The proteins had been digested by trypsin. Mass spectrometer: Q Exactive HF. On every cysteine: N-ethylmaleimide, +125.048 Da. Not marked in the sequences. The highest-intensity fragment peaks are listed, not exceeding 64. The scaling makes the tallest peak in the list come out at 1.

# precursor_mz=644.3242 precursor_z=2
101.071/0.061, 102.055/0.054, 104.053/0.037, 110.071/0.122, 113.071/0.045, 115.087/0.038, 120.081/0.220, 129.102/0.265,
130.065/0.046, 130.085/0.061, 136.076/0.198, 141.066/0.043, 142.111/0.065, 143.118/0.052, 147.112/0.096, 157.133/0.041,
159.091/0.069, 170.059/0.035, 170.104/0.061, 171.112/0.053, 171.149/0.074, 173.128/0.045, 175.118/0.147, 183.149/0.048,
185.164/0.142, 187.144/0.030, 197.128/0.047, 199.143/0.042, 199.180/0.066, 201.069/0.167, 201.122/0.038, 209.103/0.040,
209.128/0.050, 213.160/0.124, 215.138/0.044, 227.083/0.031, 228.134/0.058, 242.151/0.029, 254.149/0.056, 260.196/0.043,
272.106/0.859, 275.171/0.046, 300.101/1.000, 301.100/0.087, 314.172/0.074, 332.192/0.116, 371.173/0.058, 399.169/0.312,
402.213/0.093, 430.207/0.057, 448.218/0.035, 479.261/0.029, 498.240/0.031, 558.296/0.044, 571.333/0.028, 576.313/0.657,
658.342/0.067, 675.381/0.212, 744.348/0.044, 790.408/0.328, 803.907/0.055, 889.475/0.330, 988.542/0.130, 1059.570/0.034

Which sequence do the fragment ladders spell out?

Precursor neutral mass is 1286.634 Da (m/z 644.3242, charge state 2+).

From a start of water plus a proton (19.018), the y ions read from the C-terminal end:
y1 147.112: +128.094 = K
y(n) 275.171: +128.059 = maybe Q, or A + G; order not shown
y(n) 332.192: +57.021 = G
y(n) 479.261: +147.069 = F
y(n) 576.313: +97.052 = P
y(n) 675.381: +99.068 = V
y(n) 790.408: +115.027 = D
y(n) 889.475: +99.067 = V
y(n) 988.542: +99.067 = V
MH+ minus the last y ion: 299.10 = maybe A + C(+125.05); order not shown

The b ladder begins at 1.007 (a proton) and is read from the N-terminus:
b2 300.101: +299.094 = maybe A + C(+125.05); order not shown
b3 399.169: +99.068 = V
b4 498.240: +99.071 = V

Sequence with mass gaps: <299.094>VVDVPFG<128.059>K.

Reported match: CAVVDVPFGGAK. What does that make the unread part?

C(+125.05)A weighs 299.094, for the gap of 299.094.
GA weighs 128.059, for the gap of 128.059.
The whole peptide comes to 1286.633 Da, against 1286.634 measured.

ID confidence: confident, 99%
Peak assignments: 147.112 y1; 275.171 y3; 332.192 y4; 479.261 y5; 576.313 y6; 675.381 y7; 790.408 y8; 889.475 y9; 988.542 y10; 300.101 b2; 399.169 b3; 498.240 b4; 129.102 y1-H2O; 130.085 y1-NH3; 201.122 y2-NH3; 201.069 a1; 272.106 a2; 371.173 a3; 143.118 internal-AV-CO; 171.112 internal-AV; 171.149 internal-VV-CO; 197.128 internal-VP; 199.143 internal-VV; 314.172 internal-VVD; 430.207 internal-PFGGA; 120.081 immonium F